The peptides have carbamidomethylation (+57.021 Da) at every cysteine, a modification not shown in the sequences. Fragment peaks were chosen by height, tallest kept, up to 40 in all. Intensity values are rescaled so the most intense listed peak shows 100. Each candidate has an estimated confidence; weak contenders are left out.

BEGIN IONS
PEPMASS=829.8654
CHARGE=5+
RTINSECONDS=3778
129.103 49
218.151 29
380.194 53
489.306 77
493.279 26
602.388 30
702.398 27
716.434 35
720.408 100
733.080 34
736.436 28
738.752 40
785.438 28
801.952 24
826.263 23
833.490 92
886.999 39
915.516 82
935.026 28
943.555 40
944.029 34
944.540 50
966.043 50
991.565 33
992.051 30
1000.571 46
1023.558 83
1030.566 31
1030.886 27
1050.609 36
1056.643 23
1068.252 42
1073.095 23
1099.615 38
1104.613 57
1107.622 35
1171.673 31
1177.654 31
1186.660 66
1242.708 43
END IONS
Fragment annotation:
mz,ion
218.15,y2 +AK
489.31,y5 +GTI
602.39,y6 +L
716.43,y7 +N
943.56,y9 +IN
1056.64,y10 +L
1171.67,y11 +D
1242.71,y12 +A
736.44,y14²⁺ +TK
801.95,y15²⁺ +M
887.00,y17²⁺ +IG
915.52,y18²⁺ +G
966.04,y19²⁺ +T
1023.56,y20²⁺ +D
1073.10,y21²⁺ +V
1104.61,y31³⁺
380.19,b3 +ELH
493.28,b4 +I
720.41,b6 +NL
833.49,b7 +I
944.03,b16²⁺
1000.57,b17²⁺ +I
1107.62,b19²⁺ +VD
738.75,b19³⁺
1186.66,b21²⁺ +TG
129.10,y1-H2O
702.40,b6-H2O
935.03,b16-H2O²⁺
991.57,b17-H2O²⁺
992.05,b17-NH3²⁺
1177.65,b21-H2O²⁺
826.26,precursor-NH3⁵⁺
Matches:
- ELHINLIPNKQDRTLTIVDTGIGMTKADLINNLGTIAK selected as M+1 (90%)
Elemental formula: C181H311N51O57S
Calculated monoisotopic mass: 4143.2726 Da
Share of listed intensity explained: 83%
Cleavages seen: 20 of 37
Source protein: Heat shock protein HSP 90-alpha (HSP90AA1, P07900)
Precursor neutral mass: 4144.291 Da (M+1 peak)
Order taken from the database: E1-H3, N5-L6, P8-T16, I22-G23, T25-K26, I30-N31, G34-I36, A37-K38

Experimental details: The sample was prepared from Homo sapiens. Digested with trypsin. Fragmentation technique: HCD.